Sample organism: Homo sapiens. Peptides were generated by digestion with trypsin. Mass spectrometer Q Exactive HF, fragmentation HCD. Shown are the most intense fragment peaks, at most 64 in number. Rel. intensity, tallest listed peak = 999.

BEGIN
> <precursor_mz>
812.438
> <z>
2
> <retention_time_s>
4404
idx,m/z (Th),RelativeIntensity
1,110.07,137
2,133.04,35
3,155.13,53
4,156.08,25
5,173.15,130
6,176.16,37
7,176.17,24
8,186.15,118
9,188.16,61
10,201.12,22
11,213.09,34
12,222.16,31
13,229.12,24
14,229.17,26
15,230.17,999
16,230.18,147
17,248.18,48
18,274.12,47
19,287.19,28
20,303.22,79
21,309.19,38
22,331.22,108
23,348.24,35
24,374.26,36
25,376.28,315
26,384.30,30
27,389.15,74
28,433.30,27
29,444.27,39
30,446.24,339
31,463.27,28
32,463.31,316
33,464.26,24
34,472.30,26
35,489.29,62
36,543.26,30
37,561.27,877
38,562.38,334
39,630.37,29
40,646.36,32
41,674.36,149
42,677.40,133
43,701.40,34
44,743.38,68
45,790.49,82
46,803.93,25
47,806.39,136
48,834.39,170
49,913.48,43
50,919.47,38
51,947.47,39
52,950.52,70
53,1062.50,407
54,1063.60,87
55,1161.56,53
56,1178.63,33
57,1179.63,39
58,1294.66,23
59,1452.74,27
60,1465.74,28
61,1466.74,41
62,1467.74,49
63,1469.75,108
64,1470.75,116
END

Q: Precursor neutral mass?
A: Computed: 1622.861 Da. Method: (m/z − 1.00728) × 2.

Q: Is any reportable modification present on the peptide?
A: Yes, as follows: a TMT 6/10/11-plex tag on the N-terminus, carbamidomethylation on C5 and a TMT 6/10/11-plex tag on K10.

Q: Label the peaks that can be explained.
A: y1 (376.28) | y2 (463.31) | y3 (562.38) | y4 (677.40) | y5 (790.49) | y6 (950.52) | y7 (1063.60) | y8 (1178.63) | b1 (331.22) | b2 (446.24) | b3 (561.27) | b4 (674.36) | b5 (834.39) | b6 (947.47) | b7 (1062.50) | b8 (1161.56) | b3-H2O (543.26) | a1 (303.22) | a4 (646.36) | a5 (806.39) | a6 (919.47) | int DL-CO (201.12) | int DL (229.12) | int LC[Carbamidomethyl] (274.12) | int DLC[Carbamidomethyl] (389.15) | Imm-C(cam) (133.04) | intact tag (230.17) | y8 isotope (1179.63)

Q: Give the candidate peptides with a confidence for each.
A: [TMT6plex]-TDDLC[Carbamidomethyl]LDVSK[TMT6plex], 99%

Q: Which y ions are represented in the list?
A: y1, y2, y3, y4, y5, y6, y7 and y8.

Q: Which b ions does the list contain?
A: b1, b2, b3, b4, b5, b6, b7 and b8.

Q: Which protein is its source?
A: Polypeptide N-acetylgalactosaminyltransferase 1 (GALNT1, Q10472), residues 478 to 487.